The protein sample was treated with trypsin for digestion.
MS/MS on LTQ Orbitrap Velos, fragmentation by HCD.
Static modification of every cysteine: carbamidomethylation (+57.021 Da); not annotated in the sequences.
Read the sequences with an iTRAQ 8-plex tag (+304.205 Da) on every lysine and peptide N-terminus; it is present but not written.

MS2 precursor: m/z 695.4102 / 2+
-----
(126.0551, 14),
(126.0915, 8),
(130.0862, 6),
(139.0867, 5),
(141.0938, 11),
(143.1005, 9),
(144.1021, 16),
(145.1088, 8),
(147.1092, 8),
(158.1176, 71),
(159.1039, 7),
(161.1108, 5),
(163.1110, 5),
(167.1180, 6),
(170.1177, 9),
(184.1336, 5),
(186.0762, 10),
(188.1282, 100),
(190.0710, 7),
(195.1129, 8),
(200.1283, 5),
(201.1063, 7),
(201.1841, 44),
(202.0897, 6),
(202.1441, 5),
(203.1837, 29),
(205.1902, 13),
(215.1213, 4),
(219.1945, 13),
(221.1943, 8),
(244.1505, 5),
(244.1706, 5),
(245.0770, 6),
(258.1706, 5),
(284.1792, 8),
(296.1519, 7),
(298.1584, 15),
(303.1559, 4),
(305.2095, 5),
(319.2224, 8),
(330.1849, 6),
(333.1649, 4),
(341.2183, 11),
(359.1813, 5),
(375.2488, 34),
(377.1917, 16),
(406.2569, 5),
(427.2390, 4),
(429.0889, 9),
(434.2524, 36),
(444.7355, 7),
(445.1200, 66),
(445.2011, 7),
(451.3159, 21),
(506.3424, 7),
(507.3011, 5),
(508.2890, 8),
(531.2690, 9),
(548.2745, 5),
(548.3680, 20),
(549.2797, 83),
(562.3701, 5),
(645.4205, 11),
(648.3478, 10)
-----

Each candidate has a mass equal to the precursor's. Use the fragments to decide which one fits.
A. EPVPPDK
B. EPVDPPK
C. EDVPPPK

C, EDVPPPK.

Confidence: 0.99
Annotated peaks: whole tag at 305.2095, a1+ at 406.2569, b1+ at 434.2524, y1+ at 451.3159, b2-H2O+ at 531.2690, y2+ at 548.3680, b2+ at 549.2797, y3+ at 645.4205, b3+ at 648.3478